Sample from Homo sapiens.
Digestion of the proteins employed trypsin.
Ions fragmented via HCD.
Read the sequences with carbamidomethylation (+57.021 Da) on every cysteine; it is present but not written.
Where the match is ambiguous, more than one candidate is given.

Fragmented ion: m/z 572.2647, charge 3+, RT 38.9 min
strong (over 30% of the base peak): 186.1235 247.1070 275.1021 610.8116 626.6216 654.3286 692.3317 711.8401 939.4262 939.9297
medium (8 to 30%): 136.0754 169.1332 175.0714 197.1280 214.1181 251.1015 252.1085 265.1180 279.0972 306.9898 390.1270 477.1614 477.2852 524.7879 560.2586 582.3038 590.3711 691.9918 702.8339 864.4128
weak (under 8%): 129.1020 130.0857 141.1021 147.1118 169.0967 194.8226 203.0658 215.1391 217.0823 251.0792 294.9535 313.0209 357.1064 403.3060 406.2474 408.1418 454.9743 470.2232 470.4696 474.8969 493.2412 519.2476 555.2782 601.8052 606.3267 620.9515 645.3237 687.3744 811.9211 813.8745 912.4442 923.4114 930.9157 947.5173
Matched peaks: 147.11 = y1, 406.25 = y3, 477.29 = y4, 590.37 = y5, 947.52 = y8, 524.79 = y9^2, 582.30 = y10^2, 610.81 = y11^2, 654.33 = y12^2, 711.84 = y13^2, 474.90 = y13^3, 408.14 = b3, 129.10 = y1-H2O, 130.09 = y1-NH3, 601.81 = y11-H2O^2, 645.32 = y12-H2O^2, 702.83 = y13-H2O^2, 275.10 = b2-H2O, 390.13 = b3-H2O, 477.16 = b4-H2O, 265.12 = a2, 175.07 = internal-DS-CO, 203.07 = internal-DS, 217.08 = internal-DT, 251.10 = internal-YD-CO, 279.10 = internal-YD, 136.08 = immonium Y
What it could be:
- EYDSGDTDEIIAMKK 99%
Modified residues: none
Chemical formula: C72H115N17O29S
Precursor error: -2.6 ppm
Bond coverage: 10 of 14
Protein: Nucleolar protein 8 (NOL8, Q76FK4)